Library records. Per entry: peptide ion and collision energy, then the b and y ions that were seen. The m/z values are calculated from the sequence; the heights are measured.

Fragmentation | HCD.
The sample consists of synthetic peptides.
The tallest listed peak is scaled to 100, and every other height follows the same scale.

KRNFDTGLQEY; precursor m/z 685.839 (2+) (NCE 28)
182.081 36.0 "y1+"
285.203 3.0 "b2+"
311.124 8.0 "y2+"
381.698 2.0 "b6++"
399.246 3.0 "b3+"
410.209 8.0 "b7++"
439.182 11.0 "y3+"
466.751 25.0 "b8++"
530.780 69.0 "b9++"
546.315 6.0 "b4+"
552.266 2.0 "y4+"
595.302 100.0 "b10++"
661.342 40.0 "b5+"
710.336 6.0 "y6+"
762.389 10.0 "b6+"
819.411 19.0 "b7+"
932.495 59.0 "b8+"
1060.553 41.0 "b9+"
1189.596 5.0 "b10+"
1242.575 2.0 "y10+"

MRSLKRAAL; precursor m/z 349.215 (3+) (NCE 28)
132.102 40.0 "y1+"
188.094 2.2 "b3++"
203.139 6.7 "y2+"
288.149 11.1 "b2+"
375.181 22.2 "b3+"
379.748 4.4 "y7++"
386.734 42.2 "b6++"
422.253 35.5 "b7++"
430.277 33.3 "y4+"
457.771 100.0 "b8++"
488.265 13.3 "b4+"
558.372 35.5 "y5+"
616.360 4.4 "b5+"
758.488 2.2 "y7+"

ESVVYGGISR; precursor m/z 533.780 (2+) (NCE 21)
175.119 1.0 "y1+"
217.082 6.0 "b2+"
262.151 6.0 "y2+"
316.150 19.0 "b3+"
326.674 3.0 "y6++"
375.235 2.0 "y3+"
376.208 7.0 "y7++"
415.219 15.0 "b4+"
425.743 5.0 "y8++"
432.257 9.0 "y4+"
489.278 71.0 "y5+"
578.282 4.0 "b5+"
652.341 100.0 "y6+"
751.410 37.0 "y7+"
850.478 9.0 "y8+"

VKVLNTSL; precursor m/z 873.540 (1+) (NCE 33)
219.134 11.2 "y2+"
228.171 100.0 "b2+"
320.182 33.7 "y3+"
327.239 80.0 "b3+"
434.225 22.5 "y4+"
440.323 62.5 "b4+"
547.309 31.2 "y5+"
554.366 37.5 "b5+"
646.377 16.2 "y6+"
655.414 45.0 "b6+"
742.446 37.5 "b7+"
774.472 20.0 "y7+"

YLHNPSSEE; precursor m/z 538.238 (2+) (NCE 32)
148.060 100.0 "y1+"
277.103 12.0 "y2+"
364.135 8.0 "y3+"
414.214 55.0 "b3+"
528.257 88.0 "b4+"
548.220 9.0 "y5+"
625.309 5.0 "b5+"
712.341 24.0 "b6+"
799.373 27.0 "b7+"
928.416 22.0 "b8+"

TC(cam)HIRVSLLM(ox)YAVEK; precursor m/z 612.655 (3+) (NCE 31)
147.113 84.0 "y1+"
262.086 49.0 "b2+"
276.155 37.0 "y2+"
334.668 28.0 "b5++"
375.224 21.0 "y3+"
378.683 6.0 "y6++"
384.203 9.0 "b6++"
399.145 25.0 "b3+"
427.719 27.0 "b7++"
435.225 17.0 "y7++"
446.261 21.0 "y4+"
484.261 46.0 "b8++"
512.229 8.0 "b4+"
540.803 35.0 "b9++"
584.818 37.0 "y10++"
609.324 45.0 "y5+"
614.320 88.0 "b10++"
662.868 20.0 "y11++"
668.330 11.0 "b5+"
695.852 47.0 "b11++"
719.410 39.0 "y12++"
731.371 38.0 "b12++"
767.398 9.0 "b6+"
787.940 100.0 "y13++"
854.430 24.0 "b7+"
869.444 28.0 "y7+"
967.514 37.0 "b8+"
982.528 9.0 "y8+"
1069.560 9.0 "y9+"
1080.598 8.0 "b9+"

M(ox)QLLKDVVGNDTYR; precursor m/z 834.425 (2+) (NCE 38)
175.119 28.0 "y1+"
276.101 77.0 "b2+"
338.182 9.0 "y2+"
389.185 80.0 "b3+"
439.230 61.0 "y3+"
502.269 3.0 "b4+"
554.257 8.0 "y4+"
583.794 8.0 "y10++"
640.336 3.0 "y11++"
668.300 5.0 "y5+"
696.878 3.0 "y12++"
725.321 48.0 "y6+"
745.391 4.0 "b6+"
824.390 49.0 "y7+"
844.460 3.0 "b7+"
923.458 76.0 "y8+"
1038.485 100.0 "y9+"
1166.580 75.0 "y10+"
1279.664 47.0 "y11+"
1392.748 24.0 "y12+"

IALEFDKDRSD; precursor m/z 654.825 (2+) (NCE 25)
134.045 11.6 "y1+"
185.128 30.2 "b2+"
298.213 14.0 "b3+"
377.178 11.6 "y3+"
427.255 16.3 "b4+"
441.701 9.3 "y7++"
492.205 9.3 "y4+"
506.223 16.3 "y8++"
544.790 11.6 "b9++"
562.765 100.0 "y9++"
588.306 30.2 "b10++"
598.283 62.8 "y10++"
620.300 20.9 "y5+"
689.350 11.6 "b6+"
735.327 23.3 "y6+"
882.395 39.5 "y7+"
932.472 7.0 "b8+"
1011.438 27.9 "y8+"
1124.522 16.3 "y9+"
1175.605 4.7 "b10+"
1195.559 4.7 "y10+"

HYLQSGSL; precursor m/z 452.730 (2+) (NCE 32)
110.071 51.0 "immonium H"
132.102 87.0 "y1+"
219.134 51.0 "y2+"
271.640 10.0 "b4++"
301.130 100.0 "b2+"
315.156 3.0 "b5++"
414.214 46.0 "b3+"
542.272 46.0 "b4+"
629.304 10.0 "b5+"
686.326 27.0 "b6+"
773.358 17.0 "b7+"

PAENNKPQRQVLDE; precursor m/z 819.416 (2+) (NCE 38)
148.060 18.0 "y1+"
169.097 54.0 "b2+"
263.087 10.0 "y2+"
298.140 43.0 "b3+"
412.183 31.0 "b4+"
475.240 7.0 "y4+"
518.270 5.0 "b9++"
526.226 11.0 "b5+"
582.299 12.0 "b10++"
631.834 13.0 "b11++"
654.321 8.0 "b6+"
688.376 5.0 "b12++"
759.400 9.0 "y6+"
887.458 8.0 "y7+"
984.511 100.0 "y8+"
1112.606 12.0 "y9+"
1226.649 8.0 "y10+"
1340.692 7.0 "y11+"

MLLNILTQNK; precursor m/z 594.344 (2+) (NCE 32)
147.113 4.0 "y1+"
245.132 100.0 "b2+"
261.156 23.0 "y2+"
358.216 17.0 "b3+"
389.214 14.0 "y3+"
472.259 18.0 "b4+"
490.262 63.0 "y4+"
585.343 18.0 "b5+"
603.346 78.0 "y5+"
698.427 3.0 "b6+"
716.430 37.0 "y6+"
830.473 85.0 "y7+"
927.533 3.0 "b8+"
943.557 88.0 "y8+"
1056.641 16.0 "y9+"